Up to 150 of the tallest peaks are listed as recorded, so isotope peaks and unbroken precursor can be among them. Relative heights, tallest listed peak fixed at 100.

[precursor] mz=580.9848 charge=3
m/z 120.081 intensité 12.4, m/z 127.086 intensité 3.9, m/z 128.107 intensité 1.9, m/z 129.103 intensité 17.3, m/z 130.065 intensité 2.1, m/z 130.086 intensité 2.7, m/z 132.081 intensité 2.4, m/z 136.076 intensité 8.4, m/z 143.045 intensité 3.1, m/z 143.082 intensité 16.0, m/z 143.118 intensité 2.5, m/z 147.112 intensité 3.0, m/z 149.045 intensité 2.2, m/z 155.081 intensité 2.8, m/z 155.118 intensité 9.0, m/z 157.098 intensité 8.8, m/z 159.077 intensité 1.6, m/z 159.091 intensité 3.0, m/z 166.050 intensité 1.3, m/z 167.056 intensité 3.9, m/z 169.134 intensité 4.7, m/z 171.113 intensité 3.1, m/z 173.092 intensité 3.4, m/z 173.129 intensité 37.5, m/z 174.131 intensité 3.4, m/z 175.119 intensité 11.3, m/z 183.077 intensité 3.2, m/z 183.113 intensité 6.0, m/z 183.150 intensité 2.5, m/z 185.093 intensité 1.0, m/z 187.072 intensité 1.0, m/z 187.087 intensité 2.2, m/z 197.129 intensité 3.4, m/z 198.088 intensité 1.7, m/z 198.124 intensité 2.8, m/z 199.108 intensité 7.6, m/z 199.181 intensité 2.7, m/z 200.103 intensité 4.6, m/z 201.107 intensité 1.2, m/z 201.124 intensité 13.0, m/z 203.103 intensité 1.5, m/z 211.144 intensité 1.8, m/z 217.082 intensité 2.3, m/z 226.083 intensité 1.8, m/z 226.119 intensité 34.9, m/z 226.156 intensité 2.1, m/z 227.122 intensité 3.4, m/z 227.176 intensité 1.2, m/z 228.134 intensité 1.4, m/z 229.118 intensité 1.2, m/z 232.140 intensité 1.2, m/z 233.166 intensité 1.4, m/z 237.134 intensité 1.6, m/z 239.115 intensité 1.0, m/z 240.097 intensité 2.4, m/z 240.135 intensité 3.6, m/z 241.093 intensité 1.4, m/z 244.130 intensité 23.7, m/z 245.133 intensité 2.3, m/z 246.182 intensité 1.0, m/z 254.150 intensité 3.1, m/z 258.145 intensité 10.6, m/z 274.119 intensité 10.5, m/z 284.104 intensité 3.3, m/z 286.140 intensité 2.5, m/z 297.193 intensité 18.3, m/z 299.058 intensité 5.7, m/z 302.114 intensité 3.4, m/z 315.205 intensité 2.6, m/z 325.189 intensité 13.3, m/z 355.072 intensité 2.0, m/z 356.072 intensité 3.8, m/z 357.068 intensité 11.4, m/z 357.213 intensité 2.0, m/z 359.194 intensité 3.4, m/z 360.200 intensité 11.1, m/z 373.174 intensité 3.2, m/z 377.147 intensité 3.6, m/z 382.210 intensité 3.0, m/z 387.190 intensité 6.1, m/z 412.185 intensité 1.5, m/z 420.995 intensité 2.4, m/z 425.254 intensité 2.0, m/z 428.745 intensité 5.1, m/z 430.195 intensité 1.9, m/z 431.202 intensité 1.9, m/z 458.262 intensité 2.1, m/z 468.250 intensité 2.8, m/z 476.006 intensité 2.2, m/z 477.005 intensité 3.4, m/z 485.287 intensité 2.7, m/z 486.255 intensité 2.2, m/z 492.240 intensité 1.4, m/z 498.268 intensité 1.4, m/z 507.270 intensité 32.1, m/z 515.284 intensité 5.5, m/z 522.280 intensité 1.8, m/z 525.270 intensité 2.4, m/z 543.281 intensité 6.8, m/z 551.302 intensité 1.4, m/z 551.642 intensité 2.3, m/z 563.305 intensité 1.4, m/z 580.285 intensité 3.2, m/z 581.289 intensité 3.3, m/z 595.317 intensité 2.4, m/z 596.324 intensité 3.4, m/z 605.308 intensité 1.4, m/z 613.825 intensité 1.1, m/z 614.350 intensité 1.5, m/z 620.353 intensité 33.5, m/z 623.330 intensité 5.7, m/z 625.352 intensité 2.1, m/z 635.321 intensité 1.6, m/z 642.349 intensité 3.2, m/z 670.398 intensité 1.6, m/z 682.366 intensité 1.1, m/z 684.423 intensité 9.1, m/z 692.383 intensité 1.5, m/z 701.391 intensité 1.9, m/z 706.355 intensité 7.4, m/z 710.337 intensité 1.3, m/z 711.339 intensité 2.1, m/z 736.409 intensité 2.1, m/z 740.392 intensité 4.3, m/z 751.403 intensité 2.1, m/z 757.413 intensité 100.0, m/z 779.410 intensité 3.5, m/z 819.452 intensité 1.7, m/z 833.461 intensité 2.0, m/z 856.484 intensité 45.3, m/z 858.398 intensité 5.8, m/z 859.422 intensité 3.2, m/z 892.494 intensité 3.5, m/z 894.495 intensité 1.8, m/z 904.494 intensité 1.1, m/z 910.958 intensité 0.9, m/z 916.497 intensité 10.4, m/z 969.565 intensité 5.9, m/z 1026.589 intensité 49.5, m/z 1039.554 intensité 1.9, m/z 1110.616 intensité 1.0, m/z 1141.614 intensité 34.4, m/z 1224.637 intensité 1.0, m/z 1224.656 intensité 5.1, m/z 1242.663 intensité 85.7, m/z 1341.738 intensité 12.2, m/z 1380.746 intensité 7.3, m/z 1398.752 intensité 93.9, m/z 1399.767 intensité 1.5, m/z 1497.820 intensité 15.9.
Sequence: AATVGVTDGLVHLFANR
Conf.: confident
Precursor mass error: +0.4 ppm | Explained intensity: 71% | Bonds covered: 14 of 16 | From protein: 2-octaprenyl-6-methoxyphenyl hydroxylase (ubiH, A0A7H8UD48) | Protein's organism: Enterobacter cloacae | Precursor neutral mass: 1739.933 Da
Annotation:
120.081 → imm(F)
129.103 → VG-CO internal
143.082 → b2
143.118 → GL-CO internal
155.081 → AT-H2O internal
157.098 → VG internal
171.113 → GL internal
173.092 → AT internal
173.129 → TV-CO internal
174.131 → TV-CO internal 13C
175.119 → y1
183.113 → TV-H2O internal
201.124 → TV internal
217.082 → TD internal
226.119 → b3-H2O
227.122 → b3-H2O 13C
237.134 → VH internal
240.135 → TVG-H2O internal
244.130 → b3
245.133 → b3 13C
258.145 → TVG internal
286.140 → DGL internal
325.189 → b4-H2O
357.213 → TVGV internal
360.200 → y3
373.174 → GVTD internal
382.210 → b5-H2O
387.190 → TDGL internal
428.745 → y7^2
485.287 → y8^2
507.270 → y4
620.353 → y5
740.392 → y6-NH3
757.413 → y6
856.484 → y7
969.565 → y8
1026.589 → y9
1141.614 → y10
1224.656 → y11-H2O
1242.663 → y11
1341.738 → y12
1380.746 → y13-H2O
1398.752 → y13
1399.767 → y13 13C
1497.820 → y14

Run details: Organism of origin: Enterobacter cloacae. Conditions of this sample: strain: ATCC 23355; material: cell lysate; extract: streptavidin enrichment of click-labelled proteins. Digestion enzyme: trypsin. The measurements were made on Q Exactive Plus. Fragment m/z values are singly charged equivalents where a charge could be assigned, and as recorded otherwise.